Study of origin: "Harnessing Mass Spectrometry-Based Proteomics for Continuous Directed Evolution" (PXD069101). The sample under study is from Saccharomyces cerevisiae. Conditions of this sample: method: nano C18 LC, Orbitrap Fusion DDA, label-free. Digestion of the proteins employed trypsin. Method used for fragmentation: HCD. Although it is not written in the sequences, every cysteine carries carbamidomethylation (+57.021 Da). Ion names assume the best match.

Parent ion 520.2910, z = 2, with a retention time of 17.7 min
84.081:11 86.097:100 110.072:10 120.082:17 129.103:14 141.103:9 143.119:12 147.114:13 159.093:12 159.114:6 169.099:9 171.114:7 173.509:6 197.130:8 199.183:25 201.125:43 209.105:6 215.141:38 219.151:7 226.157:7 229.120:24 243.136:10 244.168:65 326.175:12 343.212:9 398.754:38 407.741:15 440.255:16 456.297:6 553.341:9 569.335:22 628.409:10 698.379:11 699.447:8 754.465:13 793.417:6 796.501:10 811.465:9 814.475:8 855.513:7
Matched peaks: 147.114 y1, 244.168 y2, 569.335 y5, 698.379 y6, 811.465 y7, 229.120 b2, 129.103 y1-18, 226.157 y2-18, 201.125 a2, 215.141 IE-28 internal, 243.136 IE internal, 326.175 PLD internal, 84.081 K-17 immonium, 86.097 L/I immonium
Top candidate: DLIEPLDPK
Estimated confidence: 0.99
Could also be: none in contention
Chemical formula: C47H78N10O16 | Theoretical neutral mass: 1038.5597 Da | Intensity explained: 57% | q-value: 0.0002